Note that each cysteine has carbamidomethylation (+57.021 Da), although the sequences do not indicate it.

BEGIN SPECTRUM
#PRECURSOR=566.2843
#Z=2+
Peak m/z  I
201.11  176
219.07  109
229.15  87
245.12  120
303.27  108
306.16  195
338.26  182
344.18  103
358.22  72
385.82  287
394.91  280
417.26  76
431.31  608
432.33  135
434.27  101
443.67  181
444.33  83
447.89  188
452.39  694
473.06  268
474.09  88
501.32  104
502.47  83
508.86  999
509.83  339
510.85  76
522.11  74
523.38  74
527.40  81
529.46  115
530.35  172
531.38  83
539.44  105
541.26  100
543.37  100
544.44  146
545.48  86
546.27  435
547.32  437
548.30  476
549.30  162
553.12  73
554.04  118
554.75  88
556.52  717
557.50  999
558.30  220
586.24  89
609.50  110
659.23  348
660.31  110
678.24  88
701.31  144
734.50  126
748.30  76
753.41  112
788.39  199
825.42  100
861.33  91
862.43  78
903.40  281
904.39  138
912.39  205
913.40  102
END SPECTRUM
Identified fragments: 508.86 y8++ | 557.50 p-H2O++ | 452.39 y7++ | 431.31 y3 | 546.27 y4 | 659.23 y5 | 903.40 y7 | 394.91 y6++ | 473.06 b4 | 788.39 y6 | 201.11 a2 | 701.31 b6 | 904.39 y7 M+1 | 432.33 y3 M+1 | 660.31 y5 M+1 | 303.27 y2 | 344.18 b3 | 586.24 b5 | 474.09 b4 M+1 | 229.15 b2
Possible sequences: {"DLDELDKQR": "confident, 99%"}
Chemical formula: C46H78N14O19
Calculated mass: 1130.5568 Da
Bond coverage: 7 of 8
Order not shown by the fragments: Q8-R9

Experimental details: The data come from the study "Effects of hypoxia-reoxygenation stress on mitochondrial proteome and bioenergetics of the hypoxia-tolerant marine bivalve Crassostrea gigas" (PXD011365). Source species: Magallana gigas. Experimental condition: material: gill mitochondria; extract: phosphoprotein-enriched mitochondrial proteins. Enzyme used for proteolysis: trypsin. Low-resolution MS/MS; allow 0.5 m/z on fragment masses.